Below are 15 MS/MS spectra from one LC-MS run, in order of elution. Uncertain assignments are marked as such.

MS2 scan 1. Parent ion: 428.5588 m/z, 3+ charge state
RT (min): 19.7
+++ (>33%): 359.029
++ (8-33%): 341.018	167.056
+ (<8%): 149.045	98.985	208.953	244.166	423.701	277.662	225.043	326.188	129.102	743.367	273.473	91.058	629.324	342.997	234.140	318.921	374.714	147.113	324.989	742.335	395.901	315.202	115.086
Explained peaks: [(147.113, "y1"), (244.166, "y2"), (423.701, "b7++"), (129.102, "y1-H2O"), (277.662, "b5-H3PO4++"), (326.188, "b6-H3PO4++"), (374.714, "b7-H3PO4++"), (395.901, "precursor-H3PO4+++")]
Best candidate: RRTAS(+79.97)PPPPPK [leaning, 80%]; else RRT(+79.97)ASPPPPPK [doubtful, 5%]
The fragments leave the site open.
From protein: Serine/arginine repetitive matrix protein 1 (Srrm1, Q52KI8)
Measured neutral mass: 1282.655 Da

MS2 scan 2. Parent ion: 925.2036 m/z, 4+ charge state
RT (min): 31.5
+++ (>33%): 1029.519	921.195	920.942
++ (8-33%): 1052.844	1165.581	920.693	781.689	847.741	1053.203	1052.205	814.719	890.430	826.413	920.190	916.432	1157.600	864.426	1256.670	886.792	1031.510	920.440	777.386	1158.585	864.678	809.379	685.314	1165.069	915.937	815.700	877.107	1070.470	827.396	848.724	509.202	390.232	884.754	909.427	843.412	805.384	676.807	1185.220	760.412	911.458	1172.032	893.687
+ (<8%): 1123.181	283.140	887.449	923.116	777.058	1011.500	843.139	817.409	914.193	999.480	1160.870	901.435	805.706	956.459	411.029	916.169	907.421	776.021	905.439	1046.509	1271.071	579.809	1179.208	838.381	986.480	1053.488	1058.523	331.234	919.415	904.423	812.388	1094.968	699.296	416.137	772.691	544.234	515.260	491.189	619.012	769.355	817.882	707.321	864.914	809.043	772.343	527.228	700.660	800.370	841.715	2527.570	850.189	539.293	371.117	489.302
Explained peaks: [(331.234, "y3"), (760.412, "y7"), (1029.519, "y10"), (515.260, "y10++"), (1157.600, "y11"), (1256.670, "y12"), (1165.069, "y23++"), (777.058, "y23+++"), (1052.205, "y31+++"), (416.137, "b4"), (544.234, "b5"), (826.413, "b8"), (1070.470, "b10"), (685.314, "b13++"), (1172.032, "b23++"), (781.689, "b23+++"), (814.719, "b24+++"), (1271.071, "b25++"), (847.741, "b25+++"), (890.430, "b26+++"), (1123.181, "b33+++"), (1160.870, "b34+++"), (1011.500, "y10-H2O"), (809.379, "b8-NH3"), (527.228, "b10-NH3++"), (676.807, "b13-NH3++"), (817.409, "b16-H2O++"), (817.882, "b16-NH3++"), (1094.968, "b22-NH3++"), (920.693, "precursor-H2O++++"), (920.942, "precursor-NH3++++"), (777.386, "y23+++ iso1"), (921.195, "precursor-NH3++++ iso1"), (1165.581, "y23++ iso1")]
Best candidate: EDGNKPGKEDGNKPGKEDGN(-17.03)GVHVVKPGDTVNDIAK [doubtful, 20%]; else EDGNKPGKEDGN(-17.03)KPGKEDGNGVHVVKPGDTVNDIAK [doubtful, 10%]
The fragments leave the site open.
Measured neutral mass: 3696.785 Da

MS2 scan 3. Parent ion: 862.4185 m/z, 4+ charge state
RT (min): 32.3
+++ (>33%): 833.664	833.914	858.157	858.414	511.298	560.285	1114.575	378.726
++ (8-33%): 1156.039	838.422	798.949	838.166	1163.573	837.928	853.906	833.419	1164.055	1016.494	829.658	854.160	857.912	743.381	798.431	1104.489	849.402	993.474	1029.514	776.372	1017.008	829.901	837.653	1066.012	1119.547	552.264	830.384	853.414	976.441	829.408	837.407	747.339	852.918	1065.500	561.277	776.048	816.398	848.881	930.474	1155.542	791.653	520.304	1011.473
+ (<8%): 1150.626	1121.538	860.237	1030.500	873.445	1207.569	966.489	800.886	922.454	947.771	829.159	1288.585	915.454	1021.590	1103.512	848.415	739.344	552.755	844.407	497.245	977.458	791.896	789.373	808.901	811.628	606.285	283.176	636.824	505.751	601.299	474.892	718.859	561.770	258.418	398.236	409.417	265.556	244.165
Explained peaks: [(378.726, "y6++"), (1119.547, "y9"), (560.285, "y9++"), (857.912, "y14++"), (1065.500, "y18++"), (1163.573, "y20++"), (776.048, "y20+++"), (993.474, "b10"), (497.245, "b10++"), (1121.538, "b11"), (561.277, "b11++"), (1021.590, "y9-H3PO4"), (511.298, "y9-H3PO4++"), (808.901, "y14-H3PO4++"), (849.402, "y14-NH3++"), (930.474, "y16-H3PO4++"), (1114.575, "y20-H3PO4++"), (747.339, "b8-NH3"), (976.441, "b10-NH3"), (1103.512, "b11-H2O"), (1104.489, "b11-NH3"), (552.264, "b11-H2O++"), (552.755, "b11-NH3++"), (858.414, "b17-NH3++"), (922.454, "b18-NH3++"), (1029.514, "b20-H2O++"), (1155.542, "b22-H2O++"), (1156.039, "b22-NH3++"), (837.928, "precursor-H3PO4++++"), (858.157, "precursor-NH3++++")]
Best candidate: QGPVSHSATQQPVTADKQQSHDPVS(+79.97)PRSLQR [tentative, 50%]; else QGPVSHSATQQPVTADKQQSHDPVSPRS(+79.97)LQR [doubtful, 5%]
The fragments leave the site open.
Measured neutral mass: 3445.645 Da

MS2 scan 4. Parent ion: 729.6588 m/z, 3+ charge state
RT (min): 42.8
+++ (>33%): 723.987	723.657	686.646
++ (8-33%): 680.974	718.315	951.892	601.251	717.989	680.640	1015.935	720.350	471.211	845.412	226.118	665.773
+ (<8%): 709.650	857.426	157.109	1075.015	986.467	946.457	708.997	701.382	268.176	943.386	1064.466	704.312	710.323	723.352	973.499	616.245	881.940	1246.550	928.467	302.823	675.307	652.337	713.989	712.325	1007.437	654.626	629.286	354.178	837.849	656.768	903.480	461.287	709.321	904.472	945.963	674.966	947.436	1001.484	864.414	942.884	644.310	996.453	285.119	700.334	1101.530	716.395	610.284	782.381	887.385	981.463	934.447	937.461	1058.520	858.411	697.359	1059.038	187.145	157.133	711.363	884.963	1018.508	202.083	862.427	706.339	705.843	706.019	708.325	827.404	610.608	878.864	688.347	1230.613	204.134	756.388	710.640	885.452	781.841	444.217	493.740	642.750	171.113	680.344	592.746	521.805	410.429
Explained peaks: [(756.388, "y7"), (903.480, "y8"), (601.251, "y10++"), (665.773, "y11++"), (837.849, "y14++"), (951.892, "y16++"), (1015.935, "y17++"), (857.426, "b7"), (986.467, "b8"), (493.740, "b8++"), (642.750, "b10++"), (885.452, "y8-H2O"), (592.746, "y10-NH3++"), (656.768, "y11-H2O++"), (942.884, "y16-H2O++"), (943.386, "y16-NH3++"), (1007.437, "y17-NH3++"), (268.176, "b2-NH3"), (711.363, "b6-NH3"), (723.657, "precursor-H2O+++"), (723.987, "precursor-NH3+++")]
Best candidate: RKPMSQEEMEFIQRGGPE, carrying a calcium ion in place of two protons (+37.947 Da) at an undetermined site [doubtful, 25%]
Measured neutral mass: 2185.955 Da

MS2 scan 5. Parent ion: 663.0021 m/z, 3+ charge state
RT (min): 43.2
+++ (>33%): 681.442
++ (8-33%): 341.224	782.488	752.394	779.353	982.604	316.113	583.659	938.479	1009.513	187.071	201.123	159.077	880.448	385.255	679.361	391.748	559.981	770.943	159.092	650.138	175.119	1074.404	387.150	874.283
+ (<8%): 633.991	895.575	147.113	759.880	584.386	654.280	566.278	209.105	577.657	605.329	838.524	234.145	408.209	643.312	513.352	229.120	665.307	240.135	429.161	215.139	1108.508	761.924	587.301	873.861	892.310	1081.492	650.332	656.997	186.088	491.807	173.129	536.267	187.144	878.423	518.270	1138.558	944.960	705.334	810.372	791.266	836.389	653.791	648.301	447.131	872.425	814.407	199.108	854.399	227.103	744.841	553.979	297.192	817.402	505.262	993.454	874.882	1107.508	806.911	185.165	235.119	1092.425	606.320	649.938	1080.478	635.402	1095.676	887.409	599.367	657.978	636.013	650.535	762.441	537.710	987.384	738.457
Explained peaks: [(175.119, "y1"), (878.423, "y8"), (759.880, "y14++"), (587.301, "y16+++"), (227.103, "b2"), (752.394, "b7"), (880.448, "b8"), (1009.513, "b9"), (505.262, "b9++"), (854.399, "b16-NH3++"), (199.108, "a2"), (656.997, "precursor-NH3+++")]
Best candidate: EPIQRGAQEVSVDSEVSR as its M+1 isotope [tentative, 45%]
Measured neutral mass: 1985.984 Da (M+1 peak)

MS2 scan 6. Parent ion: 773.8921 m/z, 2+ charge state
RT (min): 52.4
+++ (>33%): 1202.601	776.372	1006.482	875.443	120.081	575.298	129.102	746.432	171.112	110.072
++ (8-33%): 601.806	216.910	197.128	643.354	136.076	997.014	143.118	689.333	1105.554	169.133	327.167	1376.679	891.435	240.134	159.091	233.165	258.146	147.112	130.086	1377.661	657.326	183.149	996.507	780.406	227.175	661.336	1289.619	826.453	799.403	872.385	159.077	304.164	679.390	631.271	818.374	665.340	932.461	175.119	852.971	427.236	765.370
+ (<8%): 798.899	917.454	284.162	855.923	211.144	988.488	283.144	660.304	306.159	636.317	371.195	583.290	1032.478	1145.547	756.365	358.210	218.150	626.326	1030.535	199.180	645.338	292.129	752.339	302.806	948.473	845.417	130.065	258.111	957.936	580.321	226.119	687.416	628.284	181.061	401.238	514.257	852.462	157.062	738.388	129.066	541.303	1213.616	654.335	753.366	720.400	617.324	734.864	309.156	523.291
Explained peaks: [(306.159, "y2"), (575.298, "y5"), (689.333, "y6"), (776.372, "y7"), (875.443, "y8"), (1006.482, "y9"), (1105.554, "y10"), (1202.601, "y11"), (601.806, "y11++"), (1289.619, "y12"), (1376.679, "y13"), (171.112, "b2"), (258.146, "b3"), (541.303, "b6"), (988.488, "y9-H2O"), (636.317, "y12-H2O++"), (240.134, "b3-H2O"), (327.167, "b4-H2O"), (523.291, "b6-H2O"), (654.335, "b7-H2O"), (143.118, "a2"), (765.370, "precursor-NH3++"), (159.077, "int. AS"), (169.133, "int. PV-CO"), (197.128, "int. PV"), (284.162, "int. SPV"), (371.195, "int. SSPV"), (427.236, "int. PVMV")]
Best candidate: VASSPVMVSNPATRM [confident, 99%]
Modified residues: none
From protein: Host cell factor 1 (Hcfc1, Q61191)
Measured neutral mass: 1545.770 Da

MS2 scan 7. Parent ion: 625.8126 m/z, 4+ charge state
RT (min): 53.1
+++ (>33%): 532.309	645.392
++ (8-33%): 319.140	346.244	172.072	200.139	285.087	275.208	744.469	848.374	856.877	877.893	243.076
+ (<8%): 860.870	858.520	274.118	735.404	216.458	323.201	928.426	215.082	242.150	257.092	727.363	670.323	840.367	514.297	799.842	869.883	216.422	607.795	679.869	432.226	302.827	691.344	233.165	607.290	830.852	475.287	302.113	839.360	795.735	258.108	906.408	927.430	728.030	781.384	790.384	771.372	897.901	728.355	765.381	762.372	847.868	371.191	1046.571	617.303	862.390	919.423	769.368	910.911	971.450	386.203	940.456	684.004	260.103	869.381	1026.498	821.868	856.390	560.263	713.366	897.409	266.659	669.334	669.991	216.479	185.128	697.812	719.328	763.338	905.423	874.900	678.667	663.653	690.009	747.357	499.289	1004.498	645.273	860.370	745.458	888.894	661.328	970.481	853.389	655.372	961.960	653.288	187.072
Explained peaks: [(275.208, "y2"), (346.244, "y3"), (475.287, "y4"), (532.309, "y5"), (266.659, "y5++"), (645.392, "y6"), (323.201, "y6++"), (744.469, "y7"), (679.869, "y13++"), (728.030, "y20+++"), (172.072, "b2"), (319.140, "b3"), (432.226, "b4"), (821.868, "b15++"), (928.426, "b17++"), (514.297, "y5-H2O"), (1026.498, "y19-NH3++"), (302.113, "b3-NH3"), (869.883, "b16-H2O++"), (919.423, "b17-H2O++"), (187.072, "int. GE"), (200.139, "int. AK"), (242.150, "int. IQ"), (258.108, "int. GEA"), (371.191, "int. LGEA"), (386.203, "int. GEAK")]
Best candidate: NGFIQSLKDDPSQSTNVLGEAKK plus an aluminium ion in place of three protons (+23.958 Da), site not determined [fairly confident, 90%]
From protein: Immunoglobulin G-binding protein A (spa, P38507)
Measured neutral mass: 2499.221 Da

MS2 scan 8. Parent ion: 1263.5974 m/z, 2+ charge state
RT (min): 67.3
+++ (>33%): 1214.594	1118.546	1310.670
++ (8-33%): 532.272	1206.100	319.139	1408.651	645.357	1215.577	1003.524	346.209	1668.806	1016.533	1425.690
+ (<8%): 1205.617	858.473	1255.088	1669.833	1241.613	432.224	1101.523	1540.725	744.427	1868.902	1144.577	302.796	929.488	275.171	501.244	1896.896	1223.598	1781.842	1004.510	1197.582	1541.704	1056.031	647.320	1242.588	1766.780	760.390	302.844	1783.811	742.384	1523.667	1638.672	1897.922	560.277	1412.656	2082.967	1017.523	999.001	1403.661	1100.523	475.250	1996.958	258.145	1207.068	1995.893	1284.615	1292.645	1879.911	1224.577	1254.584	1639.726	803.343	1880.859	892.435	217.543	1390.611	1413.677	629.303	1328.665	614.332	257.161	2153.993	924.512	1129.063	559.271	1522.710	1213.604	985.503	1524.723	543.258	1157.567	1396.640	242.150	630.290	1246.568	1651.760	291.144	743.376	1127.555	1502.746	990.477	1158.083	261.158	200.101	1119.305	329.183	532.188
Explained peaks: [(275.171, "y2"), (346.209, "y3"), (475.250, "y4"), (532.272, "y5"), (645.357, "y6"), (744.427, "y7"), (858.473, "y8"), (929.488, "y9"), (1016.533, "y10"), (1144.577, "y11"), (1408.651, "y13"), (1523.667, "y14"), (1638.672, "y15"), (1766.780, "y16"), (1879.911, "y17"), (319.139, "b3"), (432.224, "b4"), (560.277, "b5"), (647.320, "b6"), (760.390, "b7"), (1003.524, "b9"), (1118.546, "b10"), (1215.577, "b11"), (257.161, "y2-H2O"), (258.145, "y2-NH3"), (329.183, "y3-NH3"), (1127.555, "y11-NH3"), (1213.604, "y12-H3PO4"), (1310.670, "y13-H3PO4"), (1390.611, "y13-H2O"), (1425.690, "y14-H3PO4"), (1540.725, "y15-H3PO4"), (1668.806, "y16-H3PO4"), (1868.902, "y18-H3PO4"), (1996.958, "y19-H3PO4"), (999.001, "y19-H3PO4++"), (1129.063, "y21-H3PO4++"), (1157.567, "y22-H3PO4++"), (543.258, "b5-NH3"), (629.303, "b6-H2O"), (630.290, "b6-NH3"), (742.384, "b7-H2O"), (743.376, "b7-NH3"), (985.503, "b9-H2O"), (1100.523, "b10-H2O"), (1101.523, "b10-NH3"), (1197.582, "b11-H2O"), (1284.615, "b12-H3PO4"), (1412.656, "b13-H3PO4"), (892.435, "b17-H3PO4++"), (291.144, "a3"), (1214.594, "precursor-H3PO4++"), (1254.584, "precursor-H2O++"), (1255.088, "precursor-NH3++"), (200.101, "int. AQ"), (242.150, "int. IQ"), (261.158, "int. FI")]
Best candidate: NGFIQSLKDDPS(+79.97)QSANVLGEAQK [confident, 98%]
Modified residues: phosphorylation on S12
From protein: Immunoglobulin G-binding protein A (spa, P38507)
Measured neutral mass: 2525.180 Da

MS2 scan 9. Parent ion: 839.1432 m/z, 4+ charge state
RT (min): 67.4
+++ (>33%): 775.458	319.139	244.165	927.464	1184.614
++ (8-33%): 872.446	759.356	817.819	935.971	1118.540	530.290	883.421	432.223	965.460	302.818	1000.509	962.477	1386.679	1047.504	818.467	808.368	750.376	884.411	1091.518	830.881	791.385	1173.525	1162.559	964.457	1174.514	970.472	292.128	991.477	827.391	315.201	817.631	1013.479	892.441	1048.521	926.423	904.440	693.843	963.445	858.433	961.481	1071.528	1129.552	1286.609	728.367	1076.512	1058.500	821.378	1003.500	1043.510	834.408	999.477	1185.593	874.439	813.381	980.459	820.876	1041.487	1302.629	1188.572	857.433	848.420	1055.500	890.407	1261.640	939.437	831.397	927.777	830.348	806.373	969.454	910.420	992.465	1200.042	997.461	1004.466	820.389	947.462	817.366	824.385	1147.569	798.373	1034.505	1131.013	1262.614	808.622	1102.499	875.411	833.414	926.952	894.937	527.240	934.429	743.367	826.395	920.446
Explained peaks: [(1047.504, "y19++"), (1041.487, "y28+++"), (963.445, "b8"), (1091.518, "b9"), (1162.559, "b10"), (817.366, "b7-H2O"), (834.408, "precursor-H2O++++"), (964.457, "b8 iso1"), (965.460, "b8 iso2")]
Best candidate: TELFSQEQQAPDPSQGAPNTNHNLDSRQSR as its M+1 isotope [doubtful, 25%]; else TELFSQEQQAPDPSQGAPNTN(+0.98)HNLDSRQSR [doubtful, 5%]; else TELFSQEQQAPDPSQGAPNTNHN(+0.98)LDSRQSR [doubtful, 5%]
The 1 Da shift has two readings: isotope or deamidation.
Measured neutral mass: 3352.544 Da (M+1 peak)

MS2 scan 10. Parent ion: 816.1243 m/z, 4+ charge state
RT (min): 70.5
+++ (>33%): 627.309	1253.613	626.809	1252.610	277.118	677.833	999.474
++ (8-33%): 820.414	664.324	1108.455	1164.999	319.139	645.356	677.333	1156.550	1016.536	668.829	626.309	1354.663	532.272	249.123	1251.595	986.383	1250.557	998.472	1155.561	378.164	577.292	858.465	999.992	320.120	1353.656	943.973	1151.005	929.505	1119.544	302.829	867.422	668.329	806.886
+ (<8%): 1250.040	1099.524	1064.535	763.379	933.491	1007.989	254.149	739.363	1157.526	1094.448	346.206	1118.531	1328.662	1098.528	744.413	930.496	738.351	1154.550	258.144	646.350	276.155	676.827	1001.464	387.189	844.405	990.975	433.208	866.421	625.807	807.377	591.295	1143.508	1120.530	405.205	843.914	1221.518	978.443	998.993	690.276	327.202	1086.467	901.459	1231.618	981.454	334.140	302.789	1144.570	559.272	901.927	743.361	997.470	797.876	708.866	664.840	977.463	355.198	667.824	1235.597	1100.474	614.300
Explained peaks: none made
Best candidate: none found
Measured neutral mass: 3260.468 Da

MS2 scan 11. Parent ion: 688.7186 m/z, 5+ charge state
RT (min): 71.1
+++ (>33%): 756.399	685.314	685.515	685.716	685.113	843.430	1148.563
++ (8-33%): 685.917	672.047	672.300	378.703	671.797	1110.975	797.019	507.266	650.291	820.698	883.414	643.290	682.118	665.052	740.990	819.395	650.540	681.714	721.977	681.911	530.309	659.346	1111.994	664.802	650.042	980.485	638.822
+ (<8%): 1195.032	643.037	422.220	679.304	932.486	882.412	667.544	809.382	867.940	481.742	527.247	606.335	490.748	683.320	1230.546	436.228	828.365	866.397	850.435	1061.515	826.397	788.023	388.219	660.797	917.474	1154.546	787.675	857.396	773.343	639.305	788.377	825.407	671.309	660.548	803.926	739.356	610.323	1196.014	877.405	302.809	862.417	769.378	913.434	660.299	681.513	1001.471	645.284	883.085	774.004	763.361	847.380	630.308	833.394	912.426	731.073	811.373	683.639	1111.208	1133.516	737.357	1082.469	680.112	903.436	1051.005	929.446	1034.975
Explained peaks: [(530.309, "y4"), (659.346, "y5"), (756.399, "y6"), (378.703, "y6++"), (843.430, "y7"), (422.220, "y7++"), (980.485, "y8"), (490.748, "y8++"), (638.822, "y12++"), (828.365, "y15++"), (882.412, "y24+++"), (671.309, "y30^5"), (1082.469, "b19++"), (1110.975, "b20++"), (1195.032, "b22++"), (1230.546, "b23++"), (826.397, "y7-NH3"), (481.742, "y8-H2O++"), (630.308, "y12-NH3++"), (685.113, "precursor-H2O^5"), (685.314, "precursor-NH3^5"), (685.515, "precursor-NH3^5 iso1"), (685.716, "precursor-NH3^5 iso2"), (685.917, "precursor-NH3^5 iso3")]
Best candidate: SSFDQMVSGTSFQRLIPEDGPAAHSPEQVQR + a calcium ion in place of two protons (+37.947 Da) (site open) [tentative, 40%]
Measured neutral mass: 3438.557 Da

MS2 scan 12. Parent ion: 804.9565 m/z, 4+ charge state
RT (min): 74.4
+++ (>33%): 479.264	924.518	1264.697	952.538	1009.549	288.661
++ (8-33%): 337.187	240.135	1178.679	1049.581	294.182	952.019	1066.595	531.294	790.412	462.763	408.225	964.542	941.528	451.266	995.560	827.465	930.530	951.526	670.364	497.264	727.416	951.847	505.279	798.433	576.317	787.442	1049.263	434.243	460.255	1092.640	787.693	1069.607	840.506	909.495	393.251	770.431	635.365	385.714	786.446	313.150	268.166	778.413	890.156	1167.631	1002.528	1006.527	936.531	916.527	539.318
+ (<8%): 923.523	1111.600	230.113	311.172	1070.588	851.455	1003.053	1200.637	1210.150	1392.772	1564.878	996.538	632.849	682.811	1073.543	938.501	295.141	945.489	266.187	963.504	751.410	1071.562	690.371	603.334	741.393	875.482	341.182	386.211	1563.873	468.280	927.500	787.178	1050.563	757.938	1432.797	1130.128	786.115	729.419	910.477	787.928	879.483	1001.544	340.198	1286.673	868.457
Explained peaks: [(690.371, "y7"), (916.527, "y9"), (1563.873, "y15"), (952.019, "y19++"), (1066.595, "y22++"), (1210.150, "y25++"), (875.482, "b19++"), (294.182, "b3-H2O"), (393.251, "b4-H2O"), (1392.772, "b15-H2O"), (1009.549, "b22-NH3++"), (1564.878, "y15 iso1")]
Best candidate: TIPVATTLSSLGATPGGKPTAIHQLLTNGSLAK as its M+1 isotope [tentative, 50%]
Measured neutral mass: 3215.797 Da (M+1 peak)

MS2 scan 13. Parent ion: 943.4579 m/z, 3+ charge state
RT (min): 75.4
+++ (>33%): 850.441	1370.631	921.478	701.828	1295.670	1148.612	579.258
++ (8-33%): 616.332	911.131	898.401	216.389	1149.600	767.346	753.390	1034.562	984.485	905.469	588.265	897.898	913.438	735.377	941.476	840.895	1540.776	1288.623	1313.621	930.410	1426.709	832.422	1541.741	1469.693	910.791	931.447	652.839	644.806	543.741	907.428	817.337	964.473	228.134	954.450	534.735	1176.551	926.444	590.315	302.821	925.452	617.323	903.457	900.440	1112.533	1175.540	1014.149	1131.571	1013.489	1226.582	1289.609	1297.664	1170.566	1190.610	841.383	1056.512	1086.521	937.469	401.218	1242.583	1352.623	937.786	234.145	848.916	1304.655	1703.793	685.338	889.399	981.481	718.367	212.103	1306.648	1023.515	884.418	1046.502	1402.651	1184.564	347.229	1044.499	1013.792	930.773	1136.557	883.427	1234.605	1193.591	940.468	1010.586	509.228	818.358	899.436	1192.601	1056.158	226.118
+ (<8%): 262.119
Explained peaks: none made
Best candidate: no confident match
Measured neutral mass: 2827.352 Da

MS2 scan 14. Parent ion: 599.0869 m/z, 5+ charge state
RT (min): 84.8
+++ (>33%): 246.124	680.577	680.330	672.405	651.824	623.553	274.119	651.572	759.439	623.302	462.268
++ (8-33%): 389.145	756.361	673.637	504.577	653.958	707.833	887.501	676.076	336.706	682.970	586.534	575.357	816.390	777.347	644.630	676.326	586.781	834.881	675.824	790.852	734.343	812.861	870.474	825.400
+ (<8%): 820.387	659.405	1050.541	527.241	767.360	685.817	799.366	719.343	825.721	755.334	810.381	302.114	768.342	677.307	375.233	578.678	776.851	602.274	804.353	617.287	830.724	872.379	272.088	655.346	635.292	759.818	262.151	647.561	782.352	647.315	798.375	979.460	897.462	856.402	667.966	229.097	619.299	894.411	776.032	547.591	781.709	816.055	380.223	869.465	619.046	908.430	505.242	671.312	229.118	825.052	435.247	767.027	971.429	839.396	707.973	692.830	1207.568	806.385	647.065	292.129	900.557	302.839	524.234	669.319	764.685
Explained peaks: none made
Best candidate: no reliable match
Measured neutral mass: 2990.398 Da

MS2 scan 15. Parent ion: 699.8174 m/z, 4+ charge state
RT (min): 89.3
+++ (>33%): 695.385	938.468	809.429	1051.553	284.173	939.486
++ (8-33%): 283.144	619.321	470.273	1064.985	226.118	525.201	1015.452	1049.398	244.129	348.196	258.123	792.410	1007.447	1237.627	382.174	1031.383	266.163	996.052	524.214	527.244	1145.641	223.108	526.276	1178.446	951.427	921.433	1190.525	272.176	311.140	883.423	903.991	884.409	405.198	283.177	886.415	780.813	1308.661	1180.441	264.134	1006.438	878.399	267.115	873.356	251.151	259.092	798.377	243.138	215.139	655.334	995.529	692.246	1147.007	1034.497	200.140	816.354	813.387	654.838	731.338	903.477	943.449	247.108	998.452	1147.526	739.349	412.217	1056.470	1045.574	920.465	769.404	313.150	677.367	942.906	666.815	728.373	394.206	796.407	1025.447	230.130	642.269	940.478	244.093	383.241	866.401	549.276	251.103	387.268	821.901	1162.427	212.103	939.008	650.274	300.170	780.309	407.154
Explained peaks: none made
Best candidate: no reliable match
Measured neutral mass: 2795.240 Da

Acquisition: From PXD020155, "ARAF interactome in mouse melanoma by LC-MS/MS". Organism: Mus musculus. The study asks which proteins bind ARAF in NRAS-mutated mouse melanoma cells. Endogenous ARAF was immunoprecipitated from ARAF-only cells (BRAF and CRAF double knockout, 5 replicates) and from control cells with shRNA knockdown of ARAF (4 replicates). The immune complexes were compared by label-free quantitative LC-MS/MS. Conditions of this sample: strain: NRAS-mutated mouse melanoma cells; material: cultured melanoma cells; medium: HAM F-12 with 10% fetal bovine serum; extract: anti-ARAF immunoprecipitation, on-bead tryptic digest. The protein sample was treated with trypsin for digestion. Instrument and fragmentation method: Q Exactive HF-X, HCD.